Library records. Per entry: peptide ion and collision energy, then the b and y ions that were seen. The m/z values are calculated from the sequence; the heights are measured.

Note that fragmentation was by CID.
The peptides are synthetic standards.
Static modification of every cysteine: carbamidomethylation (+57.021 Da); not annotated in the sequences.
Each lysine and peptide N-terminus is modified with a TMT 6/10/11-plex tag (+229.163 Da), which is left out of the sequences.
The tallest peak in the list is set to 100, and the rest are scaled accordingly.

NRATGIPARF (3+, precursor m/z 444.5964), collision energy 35
mass=490.2773, height=100 = y4
mass=505.8009, height=88 = b8 2+
mass=421.7559, height=81 = b6 2+
mass=381.2189, height=50 = y7 2+
mass=250.6608, height=25 = b2 2+
mass=365.2139, height=25 = b5 2+
mass=470.2823, height=25 = b7 2+
mass=245.6423, height=19 = y4 2+
mass=660.3828, height=12 = y6
mass=166.0863, height=6 = y1
mass=344.2131, height=6 = b1
mass=393.2245, height=6 = y3
mass=603.3613, height=6 = y5
mass=761.4304, height=6 = y7
mass=832.4676, height=6 = y8

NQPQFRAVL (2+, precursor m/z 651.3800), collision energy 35
mass=585.8327, height=100 = b8 2+
mass=500.7799, height=76 = b6 2+
mass=830.4883, height=66 = y7
mass=472.2717, height=60 = b2
mass=536.2985, height=48 = b7 2+
mass=697.3831, height=31 = b4
mass=344.2131, height=28 = b1
mass=958.5469, height=19 = y8
mass=844.4515, height=11 = b5
mass=569.3245, height=7 = b3
mass=605.3770, height=7 = y5
mass=458.3085, height=6 = y4
mass=1000.5526, height=6 = b6
mass=1071.5897, height=4 = b7
mass=231.1703, height=2 = y2
mass=415.7478, height=2 = y7 2+
mass=479.7771, height=2 = y8 2+
mass=733.4355, height=2 = y6
mass=1170.6581, height=1 = b8

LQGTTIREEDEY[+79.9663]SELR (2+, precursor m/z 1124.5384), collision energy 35
mass=1372.7269, height=100 = b10
mass=876.3499, height=40 = y6
mass=889.3856, height=21 = y14 2+
mass=991.3768, height=19 = y7
mass=1257.7001, height=19 = b9
mass=1037.4825, height=17 = b15 2+
mass=1501.7695, height=12 = b11
mass=730.4297, height=8 = b5
mass=759.8272, height=8 = y11 2+
mass=747.3073, height=7 = y5
mass=980.9406, height=7 = b14 2+
mass=999.6149, height=7 = b7
mass=1960.8739, height=7 = b14
mass=686.8671, height=6 = b10 2+
mass=471.3128, height=5 = b2
mass=843.5137, height=5 = b6
mass=916.4193, height=4 = b13 2+
mass=1405.5631, height=4 = y10
mass=528.3343, height=3 = b3
mass=629.3820, height=3 = b4
mass=860.8749, height=3 = y13 2+
mass=953.4149, height=3 = y15 2+
mass=1249.4620, height=3 = y9
mass=1777.7640, height=3 = y14
mass=504.2776, height=2 = y4
mass=703.2852, height=2 = y10 2+
mass=810.3511, height=2 = y12 2+
mass=1128.6575, height=2 = b8
mass=1518.6472, height=2 = y11
mass=1619.6948, height=2 = y12
mass=560.7134, height=1 = y8 2+
mass=1720.7426, height=1 = y13
mass=1831.8313, height=1 = b13

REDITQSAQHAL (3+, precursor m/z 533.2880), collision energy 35
mass=629.8331, height=100 = b9 2+
mass=630.3409, height=87 = b3
mass=698.3625, height=40 = b10 2+
mass=315.6741, height=28 = b3 2+
mass=565.8038, height=15 = b8 2+
mass=468.2565, height=8 = y4
mass=340.1979, height=6 = y3
mass=484.7616, height=6 = y9 2+
mass=515.3139, height=6 = b2
mass=203.1390, height=4 = y2
mass=486.7692, height=4 = b6 2+
mass=968.5160, height=4 = y9
mass=372.2161, height=2 = b4 2+
mass=626.3256, height=2 = y6
mass=733.8811, height=2 = b11 2+
mass=743.4249, height=2 = b4

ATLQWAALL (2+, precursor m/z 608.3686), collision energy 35
mass=971.5512, height=100 = b7
mass=245.1860, height=22 = y2
mass=900.5141, height=22 = b6
mass=643.3976, height=11 = b4
mass=829.4769, height=11 = b5

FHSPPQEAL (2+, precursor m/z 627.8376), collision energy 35
mass=562.2903, height=100 = b8 2+
mass=526.7718, height=91 = b7 2+
mass=601.3296, height=61 = b3
mass=654.3457, height=43 = y6
mass=514.2975, height=24 = b2
mass=462.2505, height=21 = b6 2+
mass=741.3777, height=12 = y7
mass=557.2930, height=9 = y5
mass=923.4937, height=6 = b6
mass=377.2386, height=2 = b1
mass=698.3823, height=2 = b4
mass=398.2212, height=1 = b5 2+
mass=795.4351, height=1 = b5
mass=1052.5363, height=1 = b7

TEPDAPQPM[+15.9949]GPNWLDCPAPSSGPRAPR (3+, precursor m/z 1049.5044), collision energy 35
mass=626.8144, height=100 = y12 2+
mass=672.3402, height=50 = b4
mass=1238.0864, height=46 = y23 2+
mass=1344.1263, height=29 = y25 2+
mass=1894.8843, height=21 = b15
mass=1252.6215, height=18 = y12
mass=460.2605, height=14 = b2
mass=968.4886, height=14 = b7
mass=995.5381, height=14 = y10
mass=546.7991, height=7 = y11 2+
mass=743.3773, height=7 = b5
mass=924.5010, height=7 = y9
mass=967.9681, height=4 = y18 2+
mass=1090.0122, height=4 = y20 2+
mass=1202.5679, height=4 = y22 2+
mass=1486.6970, height=4 = b26 2+

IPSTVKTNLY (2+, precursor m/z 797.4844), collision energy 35
mass=1251.7146, height=100 = y9
mass=343.2543, height=33 = b1
mass=706.9475, height=30 = b9 2+
mass=650.4055, height=20 = b8 2+
mass=626.3610, height=9 = y9 2+
mass=542.8602, height=5 = b6 2+
mass=867.5137, height=5 = y5
mass=727.4551, height=3 = b5
mass=966.5822, height=3 = y6
mass=527.3391, height=2 = b3
mass=593.3840, height=2 = b7 2+
mass=628.3867, height=2 = b4
mass=1067.6299, height=2 = y7
mass=1154.6619, height=2 = y8

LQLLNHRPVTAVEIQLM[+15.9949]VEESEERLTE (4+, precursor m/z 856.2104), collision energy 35
mass=1058.5779, height=100 = b25 3+
mass=1020.8832, height=39 = b24 3+
mass=811.5239, height=22 = b5
mass=734.7592, height=18 = b17 3+
mass=1092.2604, height=16 = b26 3+
mass=648.0527, height=10 = b15 3+
mass=685.7474, height=10 = b16 3+
mass=767.7820, height=6 = b18 3+
mass=925.9380, height=6 = y15 2+
mass=971.5754, height=6 = b15 2+
mass=518.2933, height=4 = y4
mass=907.5461, height=4 = b14 2+
mass=1028.1174, height=4 = b16 2+
mass=249.1081, height=2 = y2
mass=605.3665, height=2 = b14 3+
mass=647.3359, height=2 = y5
mass=776.3785, height=2 = y6
mass=786.4828, height=2 = b12 2+
mass=825.4196, height=2 = y21 3+
mass=863.4105, height=2 = y7
mass=992.4531, height=2 = y8
mass=1101.6351, height=2 = b17 2+
mass=1121.4957, height=2 = y9

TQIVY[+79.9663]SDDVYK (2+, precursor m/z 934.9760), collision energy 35
mass=638.4075, height=100 = y3
mass=753.4344, height=89 = y4
mass=1231.5446, height=70 = b8
mass=1116.5176, height=60 = b7
mass=459.2765, height=37 = b2
mass=1297.5914, height=37 = y8
mass=539.3391, height=35 = y2
mass=572.3605, height=34 = b3
mass=671.4290, height=31 = b4
mass=1198.5231, height=29 = y7
mass=1410.6755, height=28 = y9
mass=376.2757, height=27 = y1
mass=1330.6129, height=23 = b9
mass=955.4934, height=19 = y6
mass=1493.6763, height=19 = b10
mass=914.4586, height=17 = b5
mass=331.2179, height=11 = b1
mass=868.4614, height=9 = y5
mass=1001.4906, height=5 = b6
mass=769.8707, height=1 = y10 2+
mass=1538.7341, height=1 = y10

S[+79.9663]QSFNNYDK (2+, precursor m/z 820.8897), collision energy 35
mass=376.2757, height=100 = y1
mass=1265.5037, height=69 = b8
mass=515.2638, height=37 = y6 2+
mass=768.4089, height=34 = y4
mass=882.4518, height=28 = y5
mass=654.3660, height=22 = y3
mass=1244.6108, height=22 = y8
mass=1116.5522, height=21 = y7
mass=1029.5203, height=20 = y6
mass=397.1686, height=15 = b1
mass=491.3027, height=13 = y2
mass=759.3276, height=11 = b4
mass=873.3705, height=11 = b5
mass=1150.4768, height=11 = b7
mass=612.2592, height=8 = b3
mass=987.4135, height=7 = b6